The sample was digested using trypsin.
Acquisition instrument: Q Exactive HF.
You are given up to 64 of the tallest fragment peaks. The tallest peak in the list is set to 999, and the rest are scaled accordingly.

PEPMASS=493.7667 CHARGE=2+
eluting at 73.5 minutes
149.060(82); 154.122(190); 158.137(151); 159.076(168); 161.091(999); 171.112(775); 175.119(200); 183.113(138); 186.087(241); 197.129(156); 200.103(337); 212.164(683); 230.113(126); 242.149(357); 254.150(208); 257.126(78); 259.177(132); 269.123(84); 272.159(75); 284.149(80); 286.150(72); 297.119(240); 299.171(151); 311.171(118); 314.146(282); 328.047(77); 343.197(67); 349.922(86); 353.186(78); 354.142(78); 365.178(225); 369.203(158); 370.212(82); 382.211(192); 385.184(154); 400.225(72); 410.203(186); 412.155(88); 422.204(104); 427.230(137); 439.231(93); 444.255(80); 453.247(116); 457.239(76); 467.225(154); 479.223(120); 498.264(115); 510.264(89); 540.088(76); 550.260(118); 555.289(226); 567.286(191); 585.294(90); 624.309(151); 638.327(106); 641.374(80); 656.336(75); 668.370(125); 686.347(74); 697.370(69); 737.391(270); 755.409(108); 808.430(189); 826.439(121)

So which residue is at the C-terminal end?
A, alanine.

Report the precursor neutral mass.
Evaluating 2 × (m/z − 1.00728) gives 985.519 Da.

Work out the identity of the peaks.
161.091: y2, 171.112: b2, 242.149: b3, 370.212: b4, 427.230: b5, 555.289: b6, 668.370: b7, 755.409: b8, 826.439: b9, 353.186: b4-NH3, 410.203: b5-NH3, 737.391: b8-H2O, 808.430: b9-H2O, 230.113: SAA internal, 254.150: LSA-H2O internal, 257.126: AQG internal, 272.159: LSA internal, 299.171: GQL internal, 314.146: QGQ internal, 343.197: LSAA internal, 385.184: AQGQ internal

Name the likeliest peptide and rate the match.
GLAQGQLSAAA
Confidence: 99%
Competing matches: none in contention

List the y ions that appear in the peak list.
y2.

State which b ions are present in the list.
b2, b3, b4, b5, b6, b7, b8 and b9.

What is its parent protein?
Carbohydrate kinase PfkB domain-containing protein (CHLRE_09g387050v5, A0A2K3DDR4), residues 464 to 474.

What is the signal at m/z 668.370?
m/z 668.370, ion b7, the first 7 residues (GLAQGQL), charge 1+.